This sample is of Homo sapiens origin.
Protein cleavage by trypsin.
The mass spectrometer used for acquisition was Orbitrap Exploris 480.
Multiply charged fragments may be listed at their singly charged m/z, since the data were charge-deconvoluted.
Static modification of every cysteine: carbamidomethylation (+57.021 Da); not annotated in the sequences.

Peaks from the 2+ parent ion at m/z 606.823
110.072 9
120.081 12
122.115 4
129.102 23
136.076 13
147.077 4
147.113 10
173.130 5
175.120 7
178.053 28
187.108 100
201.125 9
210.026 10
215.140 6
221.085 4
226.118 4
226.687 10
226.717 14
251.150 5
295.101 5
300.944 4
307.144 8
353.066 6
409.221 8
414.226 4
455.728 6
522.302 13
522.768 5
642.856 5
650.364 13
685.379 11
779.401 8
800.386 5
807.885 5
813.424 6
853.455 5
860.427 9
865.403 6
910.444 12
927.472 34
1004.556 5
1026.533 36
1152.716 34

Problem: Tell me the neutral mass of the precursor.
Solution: The calculation (m/z − 1.00728) × 2 returns 1211.631 Da.

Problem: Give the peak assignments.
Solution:
- 187.108: y2 +PA
- 251.150: b2 +LH
- 409.221: b4 +SA
- 522.302: b5 +I
- 813.424: b7 +YQ
- 927.472: b8 +N
- 1026.533: b9 +V
- 910.444: b8-NH3
- 455.728: b8-NH3++
- 110.072: imm H
- 136.076: imm Y

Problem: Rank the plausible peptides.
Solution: LHSAIYQNVPA - 98%

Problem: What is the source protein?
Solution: Ubiquitin carboxyl-terminal hydrolase 20 (USP20, Q9Y2K6), residues 488 to 498.

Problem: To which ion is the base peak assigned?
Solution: The ion y2 accounts for m/z 187.108: the last 2 residues (PA), charge 1+.